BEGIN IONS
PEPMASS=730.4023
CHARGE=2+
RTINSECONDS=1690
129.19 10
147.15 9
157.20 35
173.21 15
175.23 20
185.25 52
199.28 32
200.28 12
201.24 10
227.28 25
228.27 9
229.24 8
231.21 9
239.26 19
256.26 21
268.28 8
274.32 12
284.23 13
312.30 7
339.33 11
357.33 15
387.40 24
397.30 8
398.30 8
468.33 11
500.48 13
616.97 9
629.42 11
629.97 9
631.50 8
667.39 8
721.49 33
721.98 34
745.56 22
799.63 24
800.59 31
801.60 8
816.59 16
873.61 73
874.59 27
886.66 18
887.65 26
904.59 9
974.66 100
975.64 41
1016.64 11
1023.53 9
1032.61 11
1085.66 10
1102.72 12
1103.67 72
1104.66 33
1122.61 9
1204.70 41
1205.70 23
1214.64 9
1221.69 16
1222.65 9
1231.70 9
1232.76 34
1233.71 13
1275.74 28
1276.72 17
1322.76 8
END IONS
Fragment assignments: 175.23 is y1, 274.32 is y2, 387.40 is y3, 500.48 is y4, 631.50 is y5, 745.56 is y6, 816.59 is y7, 873.61 is y8, 974.66 is y9, 1103.67 is y10, 1204.70 is y11, 1275.74 is y12, 185.25 is b2, 256.26 is b3, 357.33 is b4, 1085.66 is y10-18, 239.26 is b3-17, 339.33 is b4-18, 468.33 is b5-18, 157.20 is a2, 721.49 is prec-18(2+), 874.59 is y8 isotope, 975.64 is y9 isotope, 1104.66 is y10 isotope, 1205.70 is y11 isotope, 1276.72 is y12 isotope
Plausible peptides:
* ALATETGANMILVR (very high)
Modified residues: none | Formula: C62H110N18O20S | Error: +2.5 ppm | Protein match: AAA family ATPase, CDC48 subfamily (Nmar_1223, A9A5W4) | Position in protein: 505-518 | Organism: Nitrosopumilus maritimus | Neutral mass: 1458.790 Da

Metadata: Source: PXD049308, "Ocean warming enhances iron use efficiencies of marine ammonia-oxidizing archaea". The sample under study is from Nitrosopumilus maritimus SCM1. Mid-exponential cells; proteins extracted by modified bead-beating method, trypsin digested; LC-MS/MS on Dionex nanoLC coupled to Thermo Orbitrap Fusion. Conditions of this sample: strain: SCM1; material: whole cells; medium: trace metal clean medium with 1 mM ammonia. Protease: trypsin. Instrument of acquisition: Orbitrap Fusion. Fragment m/z values are accurate only to about 0.5.